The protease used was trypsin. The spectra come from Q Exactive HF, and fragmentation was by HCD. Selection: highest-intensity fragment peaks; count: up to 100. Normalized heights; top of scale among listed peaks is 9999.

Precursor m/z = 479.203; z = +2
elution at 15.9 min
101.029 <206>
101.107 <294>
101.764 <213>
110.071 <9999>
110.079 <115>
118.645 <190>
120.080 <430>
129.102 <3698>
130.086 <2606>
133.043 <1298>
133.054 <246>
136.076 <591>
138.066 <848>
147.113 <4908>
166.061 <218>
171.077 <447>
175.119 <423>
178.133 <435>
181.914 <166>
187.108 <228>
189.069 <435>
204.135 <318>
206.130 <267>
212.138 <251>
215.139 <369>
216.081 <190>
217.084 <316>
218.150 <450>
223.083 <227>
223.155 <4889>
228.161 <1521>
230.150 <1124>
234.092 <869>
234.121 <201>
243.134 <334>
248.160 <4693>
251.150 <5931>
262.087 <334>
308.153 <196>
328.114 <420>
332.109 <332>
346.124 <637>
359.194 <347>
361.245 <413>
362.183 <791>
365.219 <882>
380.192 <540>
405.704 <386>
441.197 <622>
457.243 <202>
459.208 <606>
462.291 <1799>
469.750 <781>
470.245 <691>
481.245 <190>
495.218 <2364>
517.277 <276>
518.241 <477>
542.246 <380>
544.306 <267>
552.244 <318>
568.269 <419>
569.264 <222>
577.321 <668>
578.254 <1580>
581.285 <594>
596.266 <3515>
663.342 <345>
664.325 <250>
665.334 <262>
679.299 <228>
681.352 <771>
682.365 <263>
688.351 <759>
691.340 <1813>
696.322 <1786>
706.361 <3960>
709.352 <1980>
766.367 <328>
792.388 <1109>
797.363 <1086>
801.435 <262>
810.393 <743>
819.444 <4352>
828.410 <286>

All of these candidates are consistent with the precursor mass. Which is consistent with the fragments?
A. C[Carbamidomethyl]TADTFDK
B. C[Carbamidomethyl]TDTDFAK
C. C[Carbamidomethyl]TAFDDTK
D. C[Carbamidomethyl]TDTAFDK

B, i.e. C[Carbamidomethyl]TDTDFAK.

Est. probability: 0.99
Explained peaks: {"147.113": "y1", "129.102": "y1-H2O", "130.086": "y1-NH3", "696.322": "y6", "133.043": "a1", "797.363": "y7", "365.219": "y3", "234.092": "a2", "581.285": "y5", "218.150": "y2", "120.080": "F immonium", "262.087": "b2", "101.107": "K immonium", "679.299": "y6-NH3"}